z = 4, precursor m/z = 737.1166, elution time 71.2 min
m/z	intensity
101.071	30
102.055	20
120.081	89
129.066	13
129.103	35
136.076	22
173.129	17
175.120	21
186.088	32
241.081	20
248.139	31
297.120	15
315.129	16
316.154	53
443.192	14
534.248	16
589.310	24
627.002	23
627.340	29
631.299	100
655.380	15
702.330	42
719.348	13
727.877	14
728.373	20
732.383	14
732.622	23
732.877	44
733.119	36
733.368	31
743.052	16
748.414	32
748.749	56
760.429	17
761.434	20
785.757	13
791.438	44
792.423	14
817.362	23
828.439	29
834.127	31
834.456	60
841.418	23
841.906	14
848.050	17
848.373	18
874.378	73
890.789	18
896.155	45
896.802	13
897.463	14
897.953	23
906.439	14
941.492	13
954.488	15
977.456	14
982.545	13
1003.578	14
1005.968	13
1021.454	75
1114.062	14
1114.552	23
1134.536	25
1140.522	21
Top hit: QFTTC(+57.02)LSRYPTSKGAIIFGDAPNNMR, probability 90%
Modified residues: carbamidomethylation on C5
Theoretical neutral mass: 2944.4324 Da
Measured neutral mass: 2944.437 Da
Fragment annotation: 175.120 is y1 | 534.248 is y4 | 631.299 is y5 | 316.154 is y5^2 | 702.330 is y6 | 817.362 is y7 | 874.378 is y8 | 1021.454 is y9 | 1134.536 is y10 | 732.383 is y20^3 | 890.789 is y24^3 | 977.456 is b8-NH3 | 1140.522 is b9-NH3 | 841.418 is b15-NH3^2 | 897.463 is b16-H2O^2 | 897.953 is b16-NH3^2 | 954.488 is b17-NH3^2 | 1114.062 is b20-NH3^2 | 101.071 is a1 | 248.139 is a2 | 732.622 is precursor-H2O^4 | 129.066 is GA internal | 120.081 is imm(F) | 136.076 is imm(Y) | 732.877 is precursor-H2O^4 iso1

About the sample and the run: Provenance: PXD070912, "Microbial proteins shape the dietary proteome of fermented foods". Recorded for this sample: material: tempeh; extract: SDS lysate, S-Trap tryptic peptides. enzyme=trypsin. Mass spectrometer: Orbitrap Exploris 480. Fragmentation method: HCD.